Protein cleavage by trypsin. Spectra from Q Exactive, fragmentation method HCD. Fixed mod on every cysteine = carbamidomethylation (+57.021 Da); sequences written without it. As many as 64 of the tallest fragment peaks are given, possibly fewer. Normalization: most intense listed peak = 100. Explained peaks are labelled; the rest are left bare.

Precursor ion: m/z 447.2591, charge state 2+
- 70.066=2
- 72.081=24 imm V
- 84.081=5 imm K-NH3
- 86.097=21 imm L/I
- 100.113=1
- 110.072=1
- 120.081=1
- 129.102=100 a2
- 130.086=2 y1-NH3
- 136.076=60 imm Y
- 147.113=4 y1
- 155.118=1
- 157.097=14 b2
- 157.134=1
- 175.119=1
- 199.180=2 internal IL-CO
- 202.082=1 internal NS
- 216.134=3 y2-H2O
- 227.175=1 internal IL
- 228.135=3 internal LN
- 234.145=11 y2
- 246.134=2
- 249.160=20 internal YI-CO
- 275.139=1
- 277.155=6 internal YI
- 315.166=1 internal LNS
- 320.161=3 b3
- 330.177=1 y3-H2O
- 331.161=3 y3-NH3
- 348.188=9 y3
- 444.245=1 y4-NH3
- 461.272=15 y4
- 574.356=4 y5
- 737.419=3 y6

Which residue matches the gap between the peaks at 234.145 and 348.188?
Peak-to-peak difference 114.043; matches asparagine (N), residue mass 114.043.

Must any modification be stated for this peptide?
No, there is none to report.

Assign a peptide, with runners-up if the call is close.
{"GVYILNSK": "firm, 99%"}

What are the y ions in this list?
y1, y2, y3, y4, y5 and y6.

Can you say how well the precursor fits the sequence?
The theoretical m/z is 447.2582, which gives an error of +2.0 ppm.

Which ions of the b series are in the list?
b2 and b3.